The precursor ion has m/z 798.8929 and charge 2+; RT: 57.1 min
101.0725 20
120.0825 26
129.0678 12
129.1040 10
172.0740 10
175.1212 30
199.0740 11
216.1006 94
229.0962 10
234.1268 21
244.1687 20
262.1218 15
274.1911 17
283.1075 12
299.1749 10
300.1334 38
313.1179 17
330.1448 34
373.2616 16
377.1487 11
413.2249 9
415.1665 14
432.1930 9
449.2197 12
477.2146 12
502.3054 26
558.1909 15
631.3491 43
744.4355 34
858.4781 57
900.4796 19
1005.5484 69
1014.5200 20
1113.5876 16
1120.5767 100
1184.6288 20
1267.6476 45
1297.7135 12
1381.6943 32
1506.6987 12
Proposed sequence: TNNFDFNLEEVVR
Confidence in the match: 90%
Modifications: none | Chemical formula: C70H105N19O24 | Calculated monoisotopic mass: 1595.7580 Da | Matched intensity: 73% | Bonds covered: 11 of 12 | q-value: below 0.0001
Fragment annotation:
mz,ion
175.1212,y1
274.1911,y2
373.2616,y3
502.3054,y4
631.3491,y5
744.4355,y6
858.4781,y7
1005.5484,y8
1120.5767,y9
1267.6476,y10
1381.6943,y11
216.1006,b2
330.1448,b3
477.2146,b4
199.0740,b2-NH3
313.1179,b3-NH3
449.2197,a4
229.0962,int. NN
234.1268,int. NF-CO
262.1218,int. NF
377.1487,int. NFD
120.0825,F immonium

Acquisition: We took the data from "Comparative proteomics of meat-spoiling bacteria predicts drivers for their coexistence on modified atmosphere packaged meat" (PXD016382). Experimental condition: material: bacterial cells; medium: meat simulation medium; time: exponential growth phase. For digestion, trypsin was used. For these measurements the instrument was Q Exactive HF-X and fragmentation was done by HCD.